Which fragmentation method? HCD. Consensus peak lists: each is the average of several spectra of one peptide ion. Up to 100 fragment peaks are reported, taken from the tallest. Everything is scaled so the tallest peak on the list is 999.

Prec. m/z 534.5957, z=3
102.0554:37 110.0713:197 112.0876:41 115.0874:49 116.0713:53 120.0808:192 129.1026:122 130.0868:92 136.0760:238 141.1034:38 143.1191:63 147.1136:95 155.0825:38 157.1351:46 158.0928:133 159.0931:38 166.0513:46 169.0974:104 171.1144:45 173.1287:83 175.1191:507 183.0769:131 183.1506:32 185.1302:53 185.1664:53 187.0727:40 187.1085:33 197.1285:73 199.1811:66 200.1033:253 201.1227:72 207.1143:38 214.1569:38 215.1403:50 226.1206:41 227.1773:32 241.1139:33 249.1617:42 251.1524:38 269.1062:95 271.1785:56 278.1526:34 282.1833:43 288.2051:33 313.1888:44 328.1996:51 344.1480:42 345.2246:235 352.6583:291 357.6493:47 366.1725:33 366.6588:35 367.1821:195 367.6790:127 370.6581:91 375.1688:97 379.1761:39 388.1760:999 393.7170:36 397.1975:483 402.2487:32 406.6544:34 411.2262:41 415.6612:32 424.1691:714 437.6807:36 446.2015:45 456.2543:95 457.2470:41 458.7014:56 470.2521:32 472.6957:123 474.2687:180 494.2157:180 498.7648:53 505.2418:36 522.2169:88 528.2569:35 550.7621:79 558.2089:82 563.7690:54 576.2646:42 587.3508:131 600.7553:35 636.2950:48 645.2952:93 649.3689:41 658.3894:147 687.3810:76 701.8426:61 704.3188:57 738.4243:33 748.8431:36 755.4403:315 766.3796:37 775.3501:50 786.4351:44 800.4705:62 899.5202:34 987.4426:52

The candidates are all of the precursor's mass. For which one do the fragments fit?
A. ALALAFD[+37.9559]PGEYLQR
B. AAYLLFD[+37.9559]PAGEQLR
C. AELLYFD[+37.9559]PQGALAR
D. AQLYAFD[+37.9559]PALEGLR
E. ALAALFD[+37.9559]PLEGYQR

AQLYAFD[+37.9559]PALEGLR, labeled D. Matched b and y ions stand at 3 for A, 2 for B, 2 for C, 13 for D and 3 for E.

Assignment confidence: 0.99
Matched peaks:
mz,ion
102.0554,immonium E
112.0876,immonium R-NH3
120.0808,immonium F
136.0760,immonium Y
158.0928,y1-NH3+
159.0931,y1-NH3+ M+1
175.1191,y1+
183.0769,b2-NH3+
200.1033,b2+
271.1785,y2-NH3+
282.1833,int. PAL
288.2051,y2+
313.1888,b3+
328.1996,y3-NH3+
345.2246,y3+
411.2262,int. PALE
446.2015,y8-NH3++
456.2543,y4-H2O+
457.2470,y4-NH3+
474.2687,y4+
528.2569,y9++
563.7690,y10++
587.3508,y5+
636.2950,y11-H2O++
645.2952,y11++
658.3894,y6+
701.8426,y12++
738.4243,y7-NH3+
755.4403,y7+